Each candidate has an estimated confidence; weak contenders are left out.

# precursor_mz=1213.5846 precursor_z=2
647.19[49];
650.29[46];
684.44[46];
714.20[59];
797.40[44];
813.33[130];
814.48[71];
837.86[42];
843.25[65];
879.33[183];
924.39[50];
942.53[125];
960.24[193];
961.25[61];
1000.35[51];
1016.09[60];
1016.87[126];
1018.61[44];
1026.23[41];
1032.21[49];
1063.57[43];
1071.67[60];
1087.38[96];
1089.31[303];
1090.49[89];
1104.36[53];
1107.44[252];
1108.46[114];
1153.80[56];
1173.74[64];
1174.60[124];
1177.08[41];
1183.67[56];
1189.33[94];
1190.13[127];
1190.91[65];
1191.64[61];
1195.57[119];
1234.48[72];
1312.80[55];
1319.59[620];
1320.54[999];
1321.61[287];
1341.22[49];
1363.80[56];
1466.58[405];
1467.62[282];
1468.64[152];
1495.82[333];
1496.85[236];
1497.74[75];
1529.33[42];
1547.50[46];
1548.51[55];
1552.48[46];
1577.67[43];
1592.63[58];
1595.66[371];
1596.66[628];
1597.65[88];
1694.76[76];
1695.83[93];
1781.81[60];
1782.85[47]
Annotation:
y(6): 650.29
y(8): 879.33
y(12): 1319.59
y(13): 1466.58
y(14): 1595.66
y(15): 1694.76
y(16): 1781.81
b(9): 960.24
b(10): 1107.44
b(14): 1547.50
y(14)-H2O: 1577.67
b(7)-H2O: 714.20
b(8)-H2O: 813.33
b(10)-H2O: 1089.31
b(8)-H2O M+1: 814.48
b(9) M+1: 961.25
b(10)-H2O M+1: 1090.49
b(10) M+1: 1108.46
y(13) M+1: 1467.62
b(14) M+1: 1548.51
y(15) M+1: 1695.83
y(16) M+1: 1782.85
Ranking:
1) SSIEVESVEFPEDVTQADFVAK [90%]
Mods: none
Calculated mass: 2425.1537 Da
Precursor mass error: +0.4 ppm
Share of listed intensity explained: 42%
Cleavages seen: 7 of 21
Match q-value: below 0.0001
Order not fixed by the main ion series: S1-E6, P11-V14, T15-Q16, A17-K22

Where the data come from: Species: Eubacterium limosum. The digesting enzyme was trypsin. Measurements were performed with Orbitrap Fusion as the instrument. Fragments were measured at unit resolution, so match them within 0.5 m/z.